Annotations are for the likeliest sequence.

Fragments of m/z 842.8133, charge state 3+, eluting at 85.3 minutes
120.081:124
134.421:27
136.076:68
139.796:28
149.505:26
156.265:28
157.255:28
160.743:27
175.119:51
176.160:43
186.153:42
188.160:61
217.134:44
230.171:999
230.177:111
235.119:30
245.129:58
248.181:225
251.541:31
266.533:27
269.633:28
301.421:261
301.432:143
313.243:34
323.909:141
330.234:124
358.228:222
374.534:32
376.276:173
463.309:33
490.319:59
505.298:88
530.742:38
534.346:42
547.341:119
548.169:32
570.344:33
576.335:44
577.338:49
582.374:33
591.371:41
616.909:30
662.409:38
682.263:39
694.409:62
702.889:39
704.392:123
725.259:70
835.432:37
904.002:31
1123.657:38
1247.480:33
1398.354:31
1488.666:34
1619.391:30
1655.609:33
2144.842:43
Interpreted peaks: {"y(1) +K[TMT6plex]": 376.276, "y(2) +N": 490.319, "y(3) +G": 547.341, "y(4) +F": 694.409, "b(1) +[TMT6plex]-Q": 358.228, "b(2) +F": 505.298, "b(3) +A": 576.335, "b(4) +Q": 704.392, "b(5) +M": 835.432, "b(8)^2 +K[TMT6plex]PD": 702.889, "a(1)": 330.234, "int K[TMT6plex]PD": 570.344, "imm. F": 120.081, "cleaved tag": 230.171}
Plausible peptides: {"[TMT6plex]-QFAQMK[TMT6plex]PDAPFLFGNK[TMT6plex]": "99%"}
Elemental formula: C110[13C]12H187N24[15N]3O28S
Mass error: +4.3 ppm
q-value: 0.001
Protein: Transcription factor HIVEP2 (Hivep2, Q3UHF7)
Position in protein: 1710-1725
Species: Mus musculus
Stretches of unproven order: K6-D8, A9-L12

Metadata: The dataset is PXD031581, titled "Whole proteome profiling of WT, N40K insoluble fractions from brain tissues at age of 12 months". The biological source of the sample is Mus musculus. Experimental condition: run type: fraction series; material: hippocampus; time: 12 months of age; extract: RIPA-insoluble fraction (8 M urea, 2% SDS); tmt mix: wild type and N40K transgenic; fraction: 36. Digestion was done with trypsin. Instrument: Q Exactive HF, HCD.